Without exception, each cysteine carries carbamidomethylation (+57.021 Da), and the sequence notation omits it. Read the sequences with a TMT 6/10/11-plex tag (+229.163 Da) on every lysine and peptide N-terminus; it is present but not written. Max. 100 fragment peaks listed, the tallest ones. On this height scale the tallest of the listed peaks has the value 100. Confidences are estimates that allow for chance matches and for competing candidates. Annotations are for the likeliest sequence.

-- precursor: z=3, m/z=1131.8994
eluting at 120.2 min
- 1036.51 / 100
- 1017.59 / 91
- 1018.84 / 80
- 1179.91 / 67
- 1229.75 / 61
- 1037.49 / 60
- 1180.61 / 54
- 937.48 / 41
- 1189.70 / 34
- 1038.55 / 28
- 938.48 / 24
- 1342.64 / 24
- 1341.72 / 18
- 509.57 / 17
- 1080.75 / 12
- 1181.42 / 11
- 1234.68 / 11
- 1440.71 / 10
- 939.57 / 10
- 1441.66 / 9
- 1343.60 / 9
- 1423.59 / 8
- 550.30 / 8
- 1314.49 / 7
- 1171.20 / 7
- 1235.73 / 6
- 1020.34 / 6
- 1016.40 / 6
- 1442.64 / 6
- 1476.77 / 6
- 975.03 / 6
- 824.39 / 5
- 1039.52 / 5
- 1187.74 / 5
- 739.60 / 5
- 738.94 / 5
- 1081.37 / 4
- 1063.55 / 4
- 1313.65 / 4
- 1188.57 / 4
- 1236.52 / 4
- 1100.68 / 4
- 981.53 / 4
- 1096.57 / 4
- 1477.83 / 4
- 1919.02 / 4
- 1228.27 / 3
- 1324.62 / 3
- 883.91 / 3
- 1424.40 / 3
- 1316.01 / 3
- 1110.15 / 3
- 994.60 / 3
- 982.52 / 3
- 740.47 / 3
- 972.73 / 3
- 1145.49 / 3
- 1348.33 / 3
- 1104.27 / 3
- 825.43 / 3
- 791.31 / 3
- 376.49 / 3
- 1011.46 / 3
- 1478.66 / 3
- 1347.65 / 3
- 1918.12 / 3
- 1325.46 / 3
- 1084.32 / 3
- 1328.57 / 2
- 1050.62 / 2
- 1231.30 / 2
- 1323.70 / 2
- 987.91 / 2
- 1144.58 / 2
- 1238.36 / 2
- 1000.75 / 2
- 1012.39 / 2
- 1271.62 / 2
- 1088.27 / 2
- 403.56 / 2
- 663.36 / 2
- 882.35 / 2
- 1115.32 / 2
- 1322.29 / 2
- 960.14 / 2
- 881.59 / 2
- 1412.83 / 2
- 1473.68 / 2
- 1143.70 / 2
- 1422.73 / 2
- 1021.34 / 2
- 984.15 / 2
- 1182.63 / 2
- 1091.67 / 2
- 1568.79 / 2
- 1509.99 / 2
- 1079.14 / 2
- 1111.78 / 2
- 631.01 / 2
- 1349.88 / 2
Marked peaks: y7++ (509.57), y3 (550.30), y4 (663.36), y11++ (738.94), b6 (824.39), b6 iso1 (825.43), y14++ (881.59), b7 (937.48), b7 iso1 (938.48), y7 (1017.59), b8 (1036.51), b8 iso1 (1037.49), y18++ (1080.75), y20++ (1179.91), y9 (1187.74), y9 iso1 (1188.57), b10 (1234.68), b10 iso1 (1235.73), b11-H2O (1313.65), y10 (1347.65), y11 (1476.77), y11 iso1 (1477.83)
Potential peptides:
#1 SM(ox)STTAIVPTPDGEDAVECGIPEQLSSK	0.90
Modified residues: oxidation on M2; Precursor mass error: +0.9 ppm; Share of listed intensity explained: 46%; Protein: Adenylyl cyclase-associated protein (PAPYR_7821, A0ABQ8UH99); Protein positions: 99-126; Organism: Paratrimastix pyriformis; Precursor neutral mass: 3392.676 Da; Order not fixed by the main ion series: S1-A6, P9-T10, P11-E14, D15-V17, G20-I21, P22-Q24, S26-K28

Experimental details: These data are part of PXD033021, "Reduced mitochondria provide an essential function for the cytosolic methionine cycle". Taxon: Paratrimastix pyriformis. Conditions of this sample: material: cells; tmt channels: differential centrifugation subcellular fractions (LOPIT). Peptides were generated by digestion with trypsin. Tandem mass spectra were obtained on Orbitrap Fusion by means of CID fragmentation. Expect fragment mass errors of up to 0.5 m/z.